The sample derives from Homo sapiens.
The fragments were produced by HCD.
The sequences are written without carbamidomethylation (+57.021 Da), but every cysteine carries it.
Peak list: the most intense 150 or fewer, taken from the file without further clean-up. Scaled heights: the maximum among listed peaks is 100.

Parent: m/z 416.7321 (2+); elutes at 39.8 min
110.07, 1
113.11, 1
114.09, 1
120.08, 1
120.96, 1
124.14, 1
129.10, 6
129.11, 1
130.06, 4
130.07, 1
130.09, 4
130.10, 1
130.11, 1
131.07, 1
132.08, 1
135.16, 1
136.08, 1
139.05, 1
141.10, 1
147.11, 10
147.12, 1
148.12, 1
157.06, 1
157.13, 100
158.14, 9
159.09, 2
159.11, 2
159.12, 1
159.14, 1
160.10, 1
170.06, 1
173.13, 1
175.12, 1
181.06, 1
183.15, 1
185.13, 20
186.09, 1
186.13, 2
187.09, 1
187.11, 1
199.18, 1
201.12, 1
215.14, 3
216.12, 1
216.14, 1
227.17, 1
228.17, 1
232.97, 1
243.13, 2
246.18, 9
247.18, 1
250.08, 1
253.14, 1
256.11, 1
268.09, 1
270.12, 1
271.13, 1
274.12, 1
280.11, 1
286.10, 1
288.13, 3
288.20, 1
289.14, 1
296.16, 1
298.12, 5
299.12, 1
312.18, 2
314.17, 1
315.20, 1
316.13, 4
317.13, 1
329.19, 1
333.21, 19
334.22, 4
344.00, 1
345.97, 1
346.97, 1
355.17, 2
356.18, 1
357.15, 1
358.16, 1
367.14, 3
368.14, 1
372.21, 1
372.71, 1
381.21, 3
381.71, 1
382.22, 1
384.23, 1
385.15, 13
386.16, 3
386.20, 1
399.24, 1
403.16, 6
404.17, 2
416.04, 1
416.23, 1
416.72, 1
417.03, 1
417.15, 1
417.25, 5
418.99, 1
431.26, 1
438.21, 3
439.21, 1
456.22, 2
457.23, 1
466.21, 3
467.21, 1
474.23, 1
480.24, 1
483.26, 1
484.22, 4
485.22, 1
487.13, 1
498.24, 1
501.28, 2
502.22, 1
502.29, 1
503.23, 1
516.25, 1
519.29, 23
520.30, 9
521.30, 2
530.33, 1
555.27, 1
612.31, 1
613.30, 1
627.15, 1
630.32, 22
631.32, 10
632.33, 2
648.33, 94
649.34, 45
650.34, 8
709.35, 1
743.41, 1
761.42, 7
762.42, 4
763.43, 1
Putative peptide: AIEWSVK
Confidence: firm
Modifications: none
Formula: C39H61N9O11
Source protein: Protein phosphatase methylesterase 1 (PPME1, Q9Y570)
Location: 211-217
Organism: Homo sapiens
Residues whose order the peaks leave open: none
What each peak is: 129.10 is y1-H2O | 130.09 is y1-NH3 | 147.11 is y1 | 148.12 is y1 isotope | 157.13 is a2 | 158.14 is a2 isotope | 159.09 is imm(W) | 159.11 is int. SV-CO | 185.13 is b2 | 186.13 is b2 isotope | 187.11 is int. SV | 215.14 is int. IE-CO | 216.14 is int. IE-CO isotope | 228.17 is y2-H2O | 243.13 is int. IE | 246.18 is y2 | 247.18 is y2 isotope | 256.11 is int. WS-H2O | 274.12 is int. WS | 288.13 is int. EW-CO | 289.14 is int. EW-CO isotope | 296.16 is b3-H2O | 298.12 is int. EW-H2O | 299.12 is int. EW-H2O isotope | 314.17 is b3 | 315.20 is y3-H2O | 316.13 is int. EW | 317.13 is int. EW isotope | 333.21 is y3 | 334.22 is y3 isotope | 372.21 is y6-H2O++ | 381.21 is y6++ | 381.71 is y6++ isotope | 382.22 is y6++ 2nd isotope | 385.15 is int. EWS-H2O | 386.16 is int. EWS-H2O isotope | 403.16 is int. EWS | 404.17 is int. EWS isotope | 501.28 is y4-H2O | 519.29 is y4 | 520.30 is y4 isotope | 521.30 is y4 2nd isotope | 630.32 is y5-H2O | 631.32 is y5-H2O isotope | 632.33 is y5-H2O 2nd isotope | 648.33 is y5 | 649.34 is y5 isotope | 650.34 is y5 2nd isotope | 743.41 is y6-H2O | 761.42 is y6 | 762.42 is y6 isotope